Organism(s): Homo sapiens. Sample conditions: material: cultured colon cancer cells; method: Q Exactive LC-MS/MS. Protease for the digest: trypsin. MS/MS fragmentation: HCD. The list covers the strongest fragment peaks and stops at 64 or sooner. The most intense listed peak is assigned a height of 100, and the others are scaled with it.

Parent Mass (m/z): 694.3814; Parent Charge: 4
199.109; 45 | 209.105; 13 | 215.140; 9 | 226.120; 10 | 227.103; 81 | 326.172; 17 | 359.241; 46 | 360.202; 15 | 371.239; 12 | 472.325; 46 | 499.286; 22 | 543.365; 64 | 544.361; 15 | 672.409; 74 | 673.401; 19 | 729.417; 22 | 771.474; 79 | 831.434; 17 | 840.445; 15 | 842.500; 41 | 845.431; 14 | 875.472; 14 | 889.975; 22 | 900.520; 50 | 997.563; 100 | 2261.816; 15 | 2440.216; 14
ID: KKETELLGSFSKNESVPEVEALLAR
Reliability: strong
Lower-ranked matches: none found
Mods: none; Elemental formula: C122H204N32O41; Theoretical neutral mass: 2773.4862 Da; Error: +3.7 ppm; Protein match: Protein diaphanous homolog 3 (DIAPH3, Q9NSV4); Location: 1165-1189; Organism: Homo sapiens; Order not shown by the fragments: K1-L6, G8-V16, L23-R25
Marked peaks:
  199.109 internal PE-CO
  227.103 internal PE
  326.172 internal VPE
  359.241 y3
  472.325 y4
  499.286 y9++
  543.365 y5
  672.409 y6
  729.417 b6
  771.474 y7
  831.434 b15-NH3++
  842.500 b7
  900.520 y8
  997.563 y9